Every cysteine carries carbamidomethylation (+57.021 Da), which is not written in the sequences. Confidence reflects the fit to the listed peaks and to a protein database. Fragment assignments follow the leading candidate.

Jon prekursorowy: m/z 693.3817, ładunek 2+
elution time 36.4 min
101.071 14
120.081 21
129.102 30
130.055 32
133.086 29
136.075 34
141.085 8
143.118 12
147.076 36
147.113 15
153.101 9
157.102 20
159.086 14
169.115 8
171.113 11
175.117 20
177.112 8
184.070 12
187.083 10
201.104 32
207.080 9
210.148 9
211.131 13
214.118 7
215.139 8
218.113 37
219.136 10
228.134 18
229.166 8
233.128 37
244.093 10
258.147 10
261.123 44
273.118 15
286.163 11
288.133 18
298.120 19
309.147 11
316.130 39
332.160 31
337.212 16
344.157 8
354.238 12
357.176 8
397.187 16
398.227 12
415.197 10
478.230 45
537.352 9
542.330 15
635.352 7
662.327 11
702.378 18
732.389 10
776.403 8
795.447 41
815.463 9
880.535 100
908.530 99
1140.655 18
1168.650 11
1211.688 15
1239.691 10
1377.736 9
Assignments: 147.08 is y1; 218.11 is y2; 478.23 is y4; 537.35 is b5; 795.45 is b8; 398.23 is b8++; 908.53 is b9; 1168.65 is b11; 1239.69 is b12; 880.54 is a9; 1140.66 is a11; 1211.69 is a12; 332.16 is PYA internal; 101.07 is imm. Q; 136.08 is imm. Y
Plausible peptides:
  RVPAISNGLPYAQ 70%

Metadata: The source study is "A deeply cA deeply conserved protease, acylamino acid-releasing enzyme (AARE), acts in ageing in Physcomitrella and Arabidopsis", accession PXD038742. The study examines the role of acylamino acid-releasing enzymes (AARE), proteases acting on oxidized proteins, in plant ageing in the moss Physcomitrella and in Arabidopsis. Proteomics here covers immunoprecipitations of Citrine-tagged PpAARE isoforms from Physcomitrella protonema to identify the tagged protein and its interaction partners, including other AARE isoforms. The sample: organism: Physcomitrella patens. Enzymatic digestion was performed using trypsin. These spectra were measured on Q Exactive.